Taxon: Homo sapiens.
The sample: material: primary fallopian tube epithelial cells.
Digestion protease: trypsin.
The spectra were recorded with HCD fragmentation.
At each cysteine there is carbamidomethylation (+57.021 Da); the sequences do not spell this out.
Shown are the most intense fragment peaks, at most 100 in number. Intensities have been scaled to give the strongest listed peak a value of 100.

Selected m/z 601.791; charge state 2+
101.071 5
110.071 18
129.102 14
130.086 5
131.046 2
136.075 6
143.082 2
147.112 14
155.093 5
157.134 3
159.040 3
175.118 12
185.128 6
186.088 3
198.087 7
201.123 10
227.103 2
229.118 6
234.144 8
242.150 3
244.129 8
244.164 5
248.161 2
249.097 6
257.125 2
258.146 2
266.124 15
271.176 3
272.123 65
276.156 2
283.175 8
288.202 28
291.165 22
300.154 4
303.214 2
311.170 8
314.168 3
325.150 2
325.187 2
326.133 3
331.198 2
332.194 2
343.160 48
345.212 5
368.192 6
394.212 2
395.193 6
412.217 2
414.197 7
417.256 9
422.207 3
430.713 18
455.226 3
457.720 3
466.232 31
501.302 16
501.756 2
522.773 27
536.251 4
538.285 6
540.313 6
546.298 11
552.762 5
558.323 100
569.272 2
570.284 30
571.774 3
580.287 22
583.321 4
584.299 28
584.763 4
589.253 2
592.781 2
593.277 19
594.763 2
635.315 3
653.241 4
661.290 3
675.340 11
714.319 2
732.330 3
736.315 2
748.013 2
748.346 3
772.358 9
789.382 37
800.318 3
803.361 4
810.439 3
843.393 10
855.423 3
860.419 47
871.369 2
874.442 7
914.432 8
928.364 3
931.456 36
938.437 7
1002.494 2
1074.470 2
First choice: (carb)-DIAANEENRK, very high
PTMs: carbamylation on the N-terminus | Elemental formula: C47H79N17O20 | Monoisotopic mass: 1201.5687 Da | Share of listed intensity explained: 48% | Bond coverage: 9 of 9 | Protein match: Adapter SH3BGRL (SH3BGRL, O75368) | Position in protein: 38-47 | Organism: Homo sapiens | Precursor neutral mass: 1201.567 Da | Residues whose order the peaks leave open: none
Peak labels: [(272.123, "b2"), (343.160, "b3"), (860.419, "y7"), (789.382, "y6"), (931.456, "y8"), (466.232, "y8²⁺"), (522.773, "y9²⁺"), (593.277, "precursor-NH3²⁺"), (430.713, "y7²⁺"), (147.112, "y1"), (129.102, "y1-H2O"), (675.340, "y5"), (546.298, "y4"), (843.393, "y7-NH3"), (417.256, "y3"), (772.358, "y6-NH3"), (914.432, "y8-NH3"), (244.129, "a2"), (414.197, "b4"), (185.128, "internal IA"), (395.193, "y6²⁺"), (130.086, "y1-NH3"), (159.040, "b1"), (457.720, "y8-NH3²⁺"), (186.088, "internal AN"), (157.134, "internal IA-CO"), (143.082, "internal AA"), (592.781, "precursor-H2O²⁺"), (257.125, "internal AAN"), (131.046, "a1"), (303.214, "y2"), (325.150, "b3-H2O")]